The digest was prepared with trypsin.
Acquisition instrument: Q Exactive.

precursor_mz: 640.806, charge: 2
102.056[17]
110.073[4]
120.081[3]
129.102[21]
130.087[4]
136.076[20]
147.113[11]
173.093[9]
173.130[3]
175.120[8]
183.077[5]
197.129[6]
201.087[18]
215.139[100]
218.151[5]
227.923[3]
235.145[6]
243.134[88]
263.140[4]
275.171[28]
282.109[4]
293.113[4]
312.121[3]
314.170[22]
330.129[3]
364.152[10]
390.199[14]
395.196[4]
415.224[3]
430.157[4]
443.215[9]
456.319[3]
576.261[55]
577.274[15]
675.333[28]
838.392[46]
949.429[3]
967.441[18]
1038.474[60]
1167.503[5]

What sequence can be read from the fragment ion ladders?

The 2+ precursor at m/z 640.806 corresponds to a neutral mass of 1279.597 Da.

For the y series, read from the C-terminus and start from water plus a proton (19.018):
y1 147.113: +128.095 = K
y2 218.151: +71.038 = A
y3 275.171: +57.020 = G
y4 390.199: +115.028 = D
y 576.261: +186.062 = a gap, perhaps W, or A + D, or E + G
y 675.333: +99.072 = V
y 838.392: +163.059 = Y
y 967.441: +129.049 = E
y 1038.474: +71.033 = A
y 1167.503: +129.029 = E
Step from the last y ion to MH+: 113.10 = L/I

b ions in order from the N-terminus, measured from a proton (1.007):
b2 243.134: +242.127 = a gap, perhaps E + L/I, or K + N
b3 314.170: +71.036 = A
b4 443.215: +129.045 = E

Reading, N- to C-terminus: LEAEYV[186.062 Da]DGAK (unresolved stretches are given as masses). L stands for leucine or isoleucine, which have the same mass.

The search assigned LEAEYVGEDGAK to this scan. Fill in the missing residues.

Gap 186.062 -> GE (186.064)
Calculated mass 1279.593 Da; observed 1279.597 Da.

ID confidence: confident, 99%
Annotation: 147.11 (y1); 218.15 (y2); 275.17 (y3); 390.20 (y4); 576.26 (y6); 675.33 (y7); 838.39 (y8); 967.44 (y9); 1038.47 (y10); 1167.50 (y11); 243.13 (b2); 314.17 (b3); 443.22 (b4); 129.10 (y1-H2O); 130.09 (y1-NH3); 949.43 (y9-H2O); 215.14 (a2); 173.09 (int. EA-CO); 183.08 (int. EA-H2O); 201.09 (int. EA); 235.15 (int. YV-CO); 263.14 (int. YV); 293.11 (int. EY); 312.12 (int. EAE-H2O); 330.13 (int. EAE); 364.15 (int. AEY); 102.06 (imm(E)); 136.08 (imm(Y))